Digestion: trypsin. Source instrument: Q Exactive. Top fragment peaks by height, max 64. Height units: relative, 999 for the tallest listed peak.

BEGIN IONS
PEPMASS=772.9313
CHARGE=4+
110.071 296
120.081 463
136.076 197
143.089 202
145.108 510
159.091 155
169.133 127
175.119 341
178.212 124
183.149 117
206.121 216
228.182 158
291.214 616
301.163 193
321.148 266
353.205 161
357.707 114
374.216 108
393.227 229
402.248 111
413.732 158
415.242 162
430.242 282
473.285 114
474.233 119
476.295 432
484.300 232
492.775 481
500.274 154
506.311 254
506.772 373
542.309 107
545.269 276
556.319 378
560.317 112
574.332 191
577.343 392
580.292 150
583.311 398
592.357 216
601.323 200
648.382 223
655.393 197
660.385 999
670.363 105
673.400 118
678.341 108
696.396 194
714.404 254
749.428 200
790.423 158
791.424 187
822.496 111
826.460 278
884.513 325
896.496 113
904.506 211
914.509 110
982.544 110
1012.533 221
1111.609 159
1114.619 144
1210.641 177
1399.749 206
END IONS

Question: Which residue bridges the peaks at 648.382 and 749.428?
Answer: The residue mass of threonine (T) is 101.048, which matches the gap of 101.046.

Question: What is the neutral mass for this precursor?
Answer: A neutral mass of 3087.696 Da follows from (m/z − 1.00728) × 4.

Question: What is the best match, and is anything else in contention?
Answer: (+144.10)-AHFTLLGVPNK(+144.10)PLQC(+57.02)LDFTATGQK(+144.10) (confidence 0.99)

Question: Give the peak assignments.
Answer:
- immonium H, 110.071
- immonium F, 120.081
- whole tag, 145.108
- y_1, 291.214
- b_4++, 301.163
- b_2, 353.205
- b_5++, 357.707
- y_2-NH3, 402.248
- y_3, 476.295
- int. PNK(+144.10), 484.300
- b_3, 500.274
- y_4-NH3, 560.317
- y_4, 577.343
- b_4-H2O, 583.311
- b_4, 601.323
- y_5, 648.382
- y_15+++, 670.363
- b_5-H2O, 696.396
- b_5, 714.404
- y_6, 749.428
- int. PNK(+144.10)PLQ, 822.496
- b_7, 884.513
- y_7, 896.496
- b_23++, 1399.749

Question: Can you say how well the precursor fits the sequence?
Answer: Since the calculated m/z is 772.9299, the error works out to +1.8 ppm.

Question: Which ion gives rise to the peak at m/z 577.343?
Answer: For m/z 577.343, the assignment is y_4: the last 4 residues (TGQK), charge 1+.